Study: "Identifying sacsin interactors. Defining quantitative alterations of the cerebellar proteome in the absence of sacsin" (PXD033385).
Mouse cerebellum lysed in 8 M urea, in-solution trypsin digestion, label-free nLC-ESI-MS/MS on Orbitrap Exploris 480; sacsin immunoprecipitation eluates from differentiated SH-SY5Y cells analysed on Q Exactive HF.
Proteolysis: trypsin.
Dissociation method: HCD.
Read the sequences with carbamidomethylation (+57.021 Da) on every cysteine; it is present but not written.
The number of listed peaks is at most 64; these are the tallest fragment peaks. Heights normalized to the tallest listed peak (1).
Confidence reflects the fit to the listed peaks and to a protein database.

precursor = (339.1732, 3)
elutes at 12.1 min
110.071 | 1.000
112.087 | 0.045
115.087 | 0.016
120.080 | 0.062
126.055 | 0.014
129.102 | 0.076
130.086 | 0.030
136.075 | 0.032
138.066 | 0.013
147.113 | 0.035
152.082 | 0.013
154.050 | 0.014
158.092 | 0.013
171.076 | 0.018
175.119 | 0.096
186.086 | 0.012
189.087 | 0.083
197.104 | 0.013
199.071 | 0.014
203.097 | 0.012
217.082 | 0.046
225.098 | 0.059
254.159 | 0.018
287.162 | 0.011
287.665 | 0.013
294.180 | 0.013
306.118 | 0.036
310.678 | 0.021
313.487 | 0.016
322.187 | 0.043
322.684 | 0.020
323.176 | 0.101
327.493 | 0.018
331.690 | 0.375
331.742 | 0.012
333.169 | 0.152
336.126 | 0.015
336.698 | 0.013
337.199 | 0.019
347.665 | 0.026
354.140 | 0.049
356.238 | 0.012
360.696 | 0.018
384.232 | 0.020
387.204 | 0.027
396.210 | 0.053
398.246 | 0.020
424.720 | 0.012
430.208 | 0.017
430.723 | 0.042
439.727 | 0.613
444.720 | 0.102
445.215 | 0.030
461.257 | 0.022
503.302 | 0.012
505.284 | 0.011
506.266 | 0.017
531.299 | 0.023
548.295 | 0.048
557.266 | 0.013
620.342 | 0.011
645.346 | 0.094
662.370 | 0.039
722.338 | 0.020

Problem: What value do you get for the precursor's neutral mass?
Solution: 1014.498 Da, which is the difference m/z − 1.00728 multiplied by 3.

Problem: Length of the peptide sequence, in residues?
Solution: Peptide length = 8 residues.

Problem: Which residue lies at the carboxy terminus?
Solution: Arginine (R).

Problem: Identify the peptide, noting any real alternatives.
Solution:
- HSEPSRFR: 99%

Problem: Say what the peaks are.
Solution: 175.119 y1 +R, 322.187 y2 +F, 662.370 y5 +PSR, 331.690 y5++, 396.210 y6++ +E, 439.727 y7++ +S, 225.098 b2 +HS, 354.140 b3 +E, 347.665 b6++ +PSR, 158.092 y1-NH3, 461.257 y3-NH3, 548.295 y4-NH3, 645.346 y5-NH3, 322.684 y5-H2O++, 323.176 y5-NH3++, 387.204 y6-H2O++, 430.723 y7-H2O++, 336.126 b3-H2O, 197.104 a2, 333.169 p-H2O+++, 189.087 int(SE-CO), 199.071 int(SE-H2O), 217.082 int(SE), 110.071 Imm-H, 112.087 Imm-R-NH3, 120.080 Imm-F

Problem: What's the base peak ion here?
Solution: mz=110.071; ion=Imm-H; description=the immonium ion of histidine

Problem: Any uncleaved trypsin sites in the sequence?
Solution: No cut occurred after R6, so the count is 1.